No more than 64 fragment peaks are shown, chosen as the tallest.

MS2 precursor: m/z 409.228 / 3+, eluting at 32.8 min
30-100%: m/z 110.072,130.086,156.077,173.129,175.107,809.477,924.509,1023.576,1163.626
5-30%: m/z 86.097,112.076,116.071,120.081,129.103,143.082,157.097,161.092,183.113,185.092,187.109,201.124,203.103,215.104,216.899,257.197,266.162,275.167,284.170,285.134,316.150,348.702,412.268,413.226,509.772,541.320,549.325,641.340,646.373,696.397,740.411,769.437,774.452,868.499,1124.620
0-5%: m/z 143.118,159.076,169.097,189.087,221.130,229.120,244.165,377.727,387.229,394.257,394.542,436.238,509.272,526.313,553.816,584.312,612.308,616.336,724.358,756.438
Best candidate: TTVDIFHKKH, 99%
Formula: C56H88N16O15; Backbone bonds with an ion: 9 of 9; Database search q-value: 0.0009; Precursor neutral mass: 1224.662 Da
Marked peaks: 156.077 is y1 | 284.170 is y2 | 412.268 is y3 | 549.325 is y4 | 275.167 is y4^2 | 696.397 is y5 | 348.702 is y5^2 | 809.477 is y6 | 924.509 is y7 | 1023.576 is y8 | 1124.620 is y9 | 203.103 is b2 | 266.162 is y2-H2O | 394.257 is y3-H2O | 553.816 is y9-H2O^2 | 185.092 is b2-H2O | 175.107 is a2 | 173.129 is int TV-CO | 183.113 is int TV-H2O | 187.109 is int VD-CO | 201.124 is int TV | 215.104 is int VD | 229.120 is int DI | 257.197 is int KK | 285.134 is int FH | 316.150 is int TVD | 526.313 is int IFHK | 86.097 is L/I immonium | 110.072 is H immonium | 120.081 is F immonium

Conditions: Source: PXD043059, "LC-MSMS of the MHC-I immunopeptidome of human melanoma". Species sampled: Homo sapiens. Sample details: extract: MHC class I immunoprecipitated peptides. The workflow contained no protease digestion step. Instrument of acquisition: orbitrap.